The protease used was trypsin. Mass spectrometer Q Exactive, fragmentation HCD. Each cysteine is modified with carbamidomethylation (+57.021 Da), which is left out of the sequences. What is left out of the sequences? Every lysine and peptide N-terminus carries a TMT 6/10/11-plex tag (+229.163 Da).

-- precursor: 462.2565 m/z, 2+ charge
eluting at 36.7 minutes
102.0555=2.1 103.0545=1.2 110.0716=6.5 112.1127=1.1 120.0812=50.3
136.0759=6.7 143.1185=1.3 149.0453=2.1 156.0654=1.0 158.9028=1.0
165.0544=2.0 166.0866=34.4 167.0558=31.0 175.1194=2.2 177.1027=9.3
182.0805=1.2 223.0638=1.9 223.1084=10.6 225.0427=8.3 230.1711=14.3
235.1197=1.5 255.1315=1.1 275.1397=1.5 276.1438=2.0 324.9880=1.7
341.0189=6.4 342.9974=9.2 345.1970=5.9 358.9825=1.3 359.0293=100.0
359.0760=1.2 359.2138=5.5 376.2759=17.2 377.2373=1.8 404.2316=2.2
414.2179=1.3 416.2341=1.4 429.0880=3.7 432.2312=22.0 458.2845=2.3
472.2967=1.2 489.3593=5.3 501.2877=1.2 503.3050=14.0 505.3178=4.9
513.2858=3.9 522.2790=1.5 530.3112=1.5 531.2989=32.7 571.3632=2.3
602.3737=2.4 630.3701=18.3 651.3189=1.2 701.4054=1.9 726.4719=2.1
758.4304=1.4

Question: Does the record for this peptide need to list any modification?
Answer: None to report.

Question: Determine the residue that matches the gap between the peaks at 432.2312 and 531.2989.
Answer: A difference of 99.0677 is observed; it matches valine (V), residue mass 99.0684.

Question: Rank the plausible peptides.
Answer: DSVVAGF, confident

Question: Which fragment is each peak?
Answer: {"120.08": "imm F", "166.09": "y1", "223.11": "y2", "230.17": "cleaved tag", "345.20": "b1", "404.23": "a2", "414.22": "b2-H2O", "432.23": "b2", "503.31": "a3", "513.29": "b3-H2O", "531.30": "b3", "602.37": "a4", "630.37": "b4", "701.41": "b5", "758.43": "b6"}

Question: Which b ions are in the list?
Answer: b1, b2, b3, b4, b5 and b6.